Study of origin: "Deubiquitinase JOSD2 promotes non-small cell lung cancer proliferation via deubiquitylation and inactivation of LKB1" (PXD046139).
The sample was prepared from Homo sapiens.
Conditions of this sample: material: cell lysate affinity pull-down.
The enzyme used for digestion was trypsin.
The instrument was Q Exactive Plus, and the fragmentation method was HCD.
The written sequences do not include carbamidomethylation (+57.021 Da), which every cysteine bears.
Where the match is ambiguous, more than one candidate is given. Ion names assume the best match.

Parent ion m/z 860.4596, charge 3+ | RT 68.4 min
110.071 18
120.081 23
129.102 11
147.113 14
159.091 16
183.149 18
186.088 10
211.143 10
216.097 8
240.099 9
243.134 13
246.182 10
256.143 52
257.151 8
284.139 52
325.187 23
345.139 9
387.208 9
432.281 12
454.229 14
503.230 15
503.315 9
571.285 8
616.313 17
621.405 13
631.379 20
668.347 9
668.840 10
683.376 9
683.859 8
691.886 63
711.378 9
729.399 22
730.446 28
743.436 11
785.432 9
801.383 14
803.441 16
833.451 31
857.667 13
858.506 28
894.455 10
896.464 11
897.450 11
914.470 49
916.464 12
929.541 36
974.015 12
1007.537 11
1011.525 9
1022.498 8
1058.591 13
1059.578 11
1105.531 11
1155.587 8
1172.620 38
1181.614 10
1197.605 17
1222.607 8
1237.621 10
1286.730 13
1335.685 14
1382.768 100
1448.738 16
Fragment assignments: {"y1": 147.113, "y2": 246.182, "y4": 432.281, "y5": 503.315, "y6": 631.379, "y7": 730.446, "y8": 858.506, "y9": 929.541, "y10": 1058.591, "y11": 1172.620, "y13": 1382.768, "y13++": 691.886, "y15++": 833.451, "b4": 503.230, "b5": 616.313, "b6": 729.399, "b8": 914.470, "b9": 1011.525, "b10": 1197.605, "y1-H2O": 129.102, "y11-NH3": 1155.587, "y13-NH3++": 683.376, "y18-NH3++": 974.015, "b3-H2O": 325.187, "b6-H2O": 711.378, "b8-H2O": 896.464, "b8-NH3": 897.450, "internal PL-CO": 183.149, "internal GQ": 186.088, "internal PL": 211.143, "internal PW-CO": 256.143, "internal PW": 284.139, "internal CLL": 387.208, "internal PLNE": 454.229, "immonium W": 159.091}
Top hit: ITQCLLGQPWPLNEAQVQASVVK (confidence 0.99)
Modifications: only the fixed ones; Theoretical neutral mass: 2578.3577 Da; Precursor mass error: -0.3 ppm; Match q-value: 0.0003; Taxon: Homo sapiens; Measured neutral mass: 2578.357 Da; Specificity: one end was not made by the enzyme